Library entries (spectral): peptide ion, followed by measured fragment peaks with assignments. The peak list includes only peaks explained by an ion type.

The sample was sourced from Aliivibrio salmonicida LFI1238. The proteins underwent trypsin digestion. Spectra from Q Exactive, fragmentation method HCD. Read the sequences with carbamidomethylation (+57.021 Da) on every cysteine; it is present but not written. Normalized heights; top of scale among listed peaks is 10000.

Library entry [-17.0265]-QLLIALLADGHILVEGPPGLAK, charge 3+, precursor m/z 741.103
{197.128, 1300} <a2>
{200.139, 3308} <y2-H2O>
{218.150, 2233} <y2>
{298.212, 1876} <internal-LIA>
{310.115, 1683} <internal-DGH>
{310.212, 1541} <a3>
{338.207, 6948} <b3>
{381.151, 1918} <internal-ADGH>
{423.296, 5869} <a4>
{451.291, 10000} <b4>
{485.308, 1984} <y5>
{522.328, 8452} <b5>
{582.361, 4915} <y6>
{635.412, 1602} <b6>
{639.383, 6699} <y7>
{737.408, 1707} <y15++>
{768.425, 4224} <y8>
{793.948, 2349} <y16++>
{867.492, 4021} <y9>
{886.008, 3647} <y18++>
{980.578, 6445} <y10>
{1093.661, 2434} <y11>
ID confidence: 0.99